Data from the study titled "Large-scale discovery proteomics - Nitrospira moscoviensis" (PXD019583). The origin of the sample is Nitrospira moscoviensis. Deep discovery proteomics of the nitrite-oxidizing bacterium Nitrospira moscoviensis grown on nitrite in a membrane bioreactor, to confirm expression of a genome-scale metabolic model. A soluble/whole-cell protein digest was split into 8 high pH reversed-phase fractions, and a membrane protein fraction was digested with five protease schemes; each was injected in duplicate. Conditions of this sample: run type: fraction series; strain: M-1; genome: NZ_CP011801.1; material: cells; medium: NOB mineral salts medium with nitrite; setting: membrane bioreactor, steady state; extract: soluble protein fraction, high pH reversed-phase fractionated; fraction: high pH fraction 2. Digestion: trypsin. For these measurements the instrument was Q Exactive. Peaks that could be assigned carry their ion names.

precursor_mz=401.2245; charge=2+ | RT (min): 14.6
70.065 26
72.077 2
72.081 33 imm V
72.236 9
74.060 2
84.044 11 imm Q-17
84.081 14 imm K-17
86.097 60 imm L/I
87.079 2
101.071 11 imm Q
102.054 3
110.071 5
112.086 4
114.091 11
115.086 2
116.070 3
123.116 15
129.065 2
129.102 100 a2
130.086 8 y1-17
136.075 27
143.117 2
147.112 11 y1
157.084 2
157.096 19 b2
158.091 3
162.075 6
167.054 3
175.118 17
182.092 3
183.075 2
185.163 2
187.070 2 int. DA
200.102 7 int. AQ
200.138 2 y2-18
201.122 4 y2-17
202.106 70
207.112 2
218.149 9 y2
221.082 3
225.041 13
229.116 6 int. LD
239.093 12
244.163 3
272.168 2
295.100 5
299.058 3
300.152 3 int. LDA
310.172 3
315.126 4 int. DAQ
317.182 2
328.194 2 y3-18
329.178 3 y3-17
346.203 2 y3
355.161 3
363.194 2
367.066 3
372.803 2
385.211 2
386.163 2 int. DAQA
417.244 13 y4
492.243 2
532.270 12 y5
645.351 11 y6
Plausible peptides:
  GVLDAQAK	0.99
Chemical formula: C34H60N10O12 | Calculated monoisotopic mass: 800.4392 Da | Share of listed intensity explained: 55% | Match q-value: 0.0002 | From protein: HIRAN domain family (NITMOv2_1463, A0A0K2GAB7) | Order not shown by the fragments: G1-V2